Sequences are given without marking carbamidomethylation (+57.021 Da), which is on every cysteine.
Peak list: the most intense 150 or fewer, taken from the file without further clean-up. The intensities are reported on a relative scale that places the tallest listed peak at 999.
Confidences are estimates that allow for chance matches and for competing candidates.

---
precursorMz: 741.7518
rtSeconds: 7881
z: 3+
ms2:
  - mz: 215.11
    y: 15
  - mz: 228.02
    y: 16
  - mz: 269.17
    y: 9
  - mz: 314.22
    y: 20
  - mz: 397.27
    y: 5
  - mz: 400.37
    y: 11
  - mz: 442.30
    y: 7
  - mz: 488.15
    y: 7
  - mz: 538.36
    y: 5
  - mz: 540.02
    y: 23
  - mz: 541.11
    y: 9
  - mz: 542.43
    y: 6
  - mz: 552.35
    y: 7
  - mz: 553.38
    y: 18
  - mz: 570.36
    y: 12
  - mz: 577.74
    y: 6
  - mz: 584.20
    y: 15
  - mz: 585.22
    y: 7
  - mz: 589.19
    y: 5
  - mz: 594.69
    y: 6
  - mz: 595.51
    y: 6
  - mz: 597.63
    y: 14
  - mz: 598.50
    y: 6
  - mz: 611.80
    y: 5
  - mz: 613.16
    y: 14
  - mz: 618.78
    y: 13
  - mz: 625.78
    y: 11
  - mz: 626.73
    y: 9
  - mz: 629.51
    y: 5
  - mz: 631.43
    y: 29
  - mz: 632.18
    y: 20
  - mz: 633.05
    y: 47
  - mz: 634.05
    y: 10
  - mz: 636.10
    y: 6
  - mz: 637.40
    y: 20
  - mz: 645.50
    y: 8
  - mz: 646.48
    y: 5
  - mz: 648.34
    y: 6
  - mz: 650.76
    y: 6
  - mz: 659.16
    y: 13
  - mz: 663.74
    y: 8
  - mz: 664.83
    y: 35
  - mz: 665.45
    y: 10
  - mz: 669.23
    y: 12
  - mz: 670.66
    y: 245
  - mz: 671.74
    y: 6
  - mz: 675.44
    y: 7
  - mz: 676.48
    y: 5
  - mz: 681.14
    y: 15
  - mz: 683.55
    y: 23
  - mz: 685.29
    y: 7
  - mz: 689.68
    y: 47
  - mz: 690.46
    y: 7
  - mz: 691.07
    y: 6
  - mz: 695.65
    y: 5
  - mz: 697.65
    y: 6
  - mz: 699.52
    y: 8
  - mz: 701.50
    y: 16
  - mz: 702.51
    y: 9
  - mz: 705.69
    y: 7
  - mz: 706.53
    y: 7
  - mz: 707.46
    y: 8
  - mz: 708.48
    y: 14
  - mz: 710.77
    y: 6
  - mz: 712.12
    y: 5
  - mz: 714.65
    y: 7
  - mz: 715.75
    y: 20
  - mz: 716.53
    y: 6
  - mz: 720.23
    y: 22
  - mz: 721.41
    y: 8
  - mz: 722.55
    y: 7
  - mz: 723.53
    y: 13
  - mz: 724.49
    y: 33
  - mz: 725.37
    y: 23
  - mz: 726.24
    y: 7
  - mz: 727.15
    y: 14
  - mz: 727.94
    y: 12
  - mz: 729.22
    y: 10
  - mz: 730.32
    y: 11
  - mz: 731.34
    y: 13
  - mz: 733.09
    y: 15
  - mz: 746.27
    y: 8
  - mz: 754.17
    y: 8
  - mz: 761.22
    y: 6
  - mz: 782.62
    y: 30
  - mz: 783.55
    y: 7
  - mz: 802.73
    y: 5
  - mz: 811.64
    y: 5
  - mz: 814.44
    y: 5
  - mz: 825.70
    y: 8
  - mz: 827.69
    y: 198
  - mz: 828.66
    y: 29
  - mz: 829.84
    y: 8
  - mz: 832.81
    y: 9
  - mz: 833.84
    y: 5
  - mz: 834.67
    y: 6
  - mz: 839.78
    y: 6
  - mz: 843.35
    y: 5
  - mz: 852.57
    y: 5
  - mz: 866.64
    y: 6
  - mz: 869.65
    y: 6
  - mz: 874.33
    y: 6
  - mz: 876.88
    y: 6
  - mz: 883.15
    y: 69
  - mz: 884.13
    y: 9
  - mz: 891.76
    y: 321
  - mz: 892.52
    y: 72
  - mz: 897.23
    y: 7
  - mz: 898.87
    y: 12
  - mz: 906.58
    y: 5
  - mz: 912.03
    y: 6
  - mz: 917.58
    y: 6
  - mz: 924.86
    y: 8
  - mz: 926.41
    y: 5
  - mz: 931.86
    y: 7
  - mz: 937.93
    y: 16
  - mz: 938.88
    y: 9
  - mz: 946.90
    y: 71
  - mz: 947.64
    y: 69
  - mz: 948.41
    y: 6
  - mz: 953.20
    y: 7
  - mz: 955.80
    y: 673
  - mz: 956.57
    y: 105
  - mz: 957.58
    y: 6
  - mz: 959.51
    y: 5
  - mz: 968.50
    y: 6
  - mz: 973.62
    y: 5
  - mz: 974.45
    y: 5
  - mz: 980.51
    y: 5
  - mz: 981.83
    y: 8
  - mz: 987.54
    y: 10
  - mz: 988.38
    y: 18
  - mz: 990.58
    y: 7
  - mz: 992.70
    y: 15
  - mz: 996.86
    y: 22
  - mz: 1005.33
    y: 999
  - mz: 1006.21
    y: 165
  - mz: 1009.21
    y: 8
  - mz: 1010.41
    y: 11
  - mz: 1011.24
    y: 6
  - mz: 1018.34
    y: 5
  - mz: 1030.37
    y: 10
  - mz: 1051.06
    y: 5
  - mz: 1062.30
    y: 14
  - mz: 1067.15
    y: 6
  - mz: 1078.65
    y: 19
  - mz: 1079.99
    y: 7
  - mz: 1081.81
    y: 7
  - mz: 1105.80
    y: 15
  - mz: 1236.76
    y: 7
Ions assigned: y(9)^2+ = 540.02; y(11)^2+ = 633.05; y(12)^2+ = 689.68; y(14)^2+ = 827.69; y(15)^2+ = 891.76; y(16)^2+ = 955.80; y(17)^2+ = 1005.33; y(17)^3+ = 670.66; b(3) = 314.22
Best candidate: TLVQQYLLADSGELYRLIK (prob. 0.99)
Chemical formula: C102H167N25O30
Mass error: +1.1 ppm
Backbone bonds with an ion: 7 of 18
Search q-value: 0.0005
Protein match: Putative RNase YutE (yutE, O32126)
Observed mass: 2222.234 Da

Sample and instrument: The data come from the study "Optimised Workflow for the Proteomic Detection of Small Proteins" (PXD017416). Sample source (organism): Bacillus subtilis subsp. subtilis str. 168. Sample details: strain: 168 trp+; material: cells; extract: Lys-C digest; method: LTQ Orbitrap Elite, CID. Fragmentation by CID. Fragment tolerance: 0.5 m/z.